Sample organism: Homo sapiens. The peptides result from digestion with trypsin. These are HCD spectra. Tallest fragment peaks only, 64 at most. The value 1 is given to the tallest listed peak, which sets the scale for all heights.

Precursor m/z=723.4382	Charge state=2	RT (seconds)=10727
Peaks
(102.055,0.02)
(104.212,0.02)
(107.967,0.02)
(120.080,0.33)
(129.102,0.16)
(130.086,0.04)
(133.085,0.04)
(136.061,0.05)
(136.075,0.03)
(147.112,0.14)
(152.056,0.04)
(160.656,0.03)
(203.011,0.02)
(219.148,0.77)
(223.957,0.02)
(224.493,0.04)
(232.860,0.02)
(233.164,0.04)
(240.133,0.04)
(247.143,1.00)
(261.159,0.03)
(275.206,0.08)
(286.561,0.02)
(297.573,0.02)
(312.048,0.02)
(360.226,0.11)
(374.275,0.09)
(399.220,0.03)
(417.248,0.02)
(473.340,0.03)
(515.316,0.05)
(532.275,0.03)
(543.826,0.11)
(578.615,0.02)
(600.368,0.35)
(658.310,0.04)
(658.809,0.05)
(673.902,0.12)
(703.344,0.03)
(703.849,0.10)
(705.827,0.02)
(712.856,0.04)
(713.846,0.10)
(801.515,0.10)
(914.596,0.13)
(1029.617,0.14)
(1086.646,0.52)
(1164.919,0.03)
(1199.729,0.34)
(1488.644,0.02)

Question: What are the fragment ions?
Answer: 147.112 y1 +K; 275.206 y2 +K; 374.275 y3 +V; 473.340 y4 +V; 801.515 y7 +NTL; 914.596 y8 +L; 1029.617 y9 +N(deam); 515.316 y9²⁺; 1086.646 y10 +G; 543.826 y10²⁺; 1199.729 y11 +I; 600.368 y11²⁺; 673.902 y12²⁺ +F; 247.143 b2 +VF; 360.226 b3 +I; 417.248 b4 +G; 532.275 b5 +N(deam); 129.102 y1-H2O; 130.086 y1-NH3; 219.148 a2; 233.164 int FI-CO; 261.159 int FI; 399.220 int IGN(deam)L; 120.080 imm. F

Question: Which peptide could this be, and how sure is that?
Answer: VFIGN(deam)LNTLVVKK (confidence 99%)

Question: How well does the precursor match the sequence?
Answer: m/z calculated: 723.4400. Resulting error: -2.4 ppm.

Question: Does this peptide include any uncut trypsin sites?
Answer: The missed-cleavage count is 1, with no cut after K12.

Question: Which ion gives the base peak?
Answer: The peak at m/z 247.143 belongs to b2, i.e. the first 2 residues (VF), charge 1+.